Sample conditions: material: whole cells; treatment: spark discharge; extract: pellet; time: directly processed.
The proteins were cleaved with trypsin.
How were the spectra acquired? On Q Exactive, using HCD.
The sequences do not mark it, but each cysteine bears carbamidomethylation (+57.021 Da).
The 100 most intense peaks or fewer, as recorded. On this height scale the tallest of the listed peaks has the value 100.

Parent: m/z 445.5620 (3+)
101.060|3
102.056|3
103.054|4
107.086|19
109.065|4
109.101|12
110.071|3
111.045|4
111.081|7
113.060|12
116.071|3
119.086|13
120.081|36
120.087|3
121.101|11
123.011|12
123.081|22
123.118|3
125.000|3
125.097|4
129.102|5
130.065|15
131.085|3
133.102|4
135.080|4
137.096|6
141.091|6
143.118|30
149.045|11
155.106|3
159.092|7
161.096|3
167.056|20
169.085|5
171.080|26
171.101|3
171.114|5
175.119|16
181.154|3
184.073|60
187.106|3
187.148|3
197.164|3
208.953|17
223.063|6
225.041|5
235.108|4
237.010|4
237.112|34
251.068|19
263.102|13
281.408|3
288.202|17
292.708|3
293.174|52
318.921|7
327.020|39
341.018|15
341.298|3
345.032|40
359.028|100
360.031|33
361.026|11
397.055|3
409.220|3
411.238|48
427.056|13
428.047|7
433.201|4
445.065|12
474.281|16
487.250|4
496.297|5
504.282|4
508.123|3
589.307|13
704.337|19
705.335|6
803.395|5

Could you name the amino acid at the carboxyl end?
R, arginine.

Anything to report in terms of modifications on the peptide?
Negative.

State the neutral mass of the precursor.
Subtract 1.00728 from the m/z and multiply the result by 3: 1333.664 Da.

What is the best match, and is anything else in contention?
GLFDVVDDWLR
Confidence in the match: confident, 99%

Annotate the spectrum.
immonium F = 120.081, a2 = 143.118, immonium W = 159.092, b2 = 171.114, y1 = 175.119, y2 = 288.202, b4 = 433.201, y3 = 474.281, y4 = 589.307, y5 = 704.337, y5 iso1 = 705.335, y6 = 803.395

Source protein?
Photosystem II D2 protein (psbD, P56319), residues 13 to 23.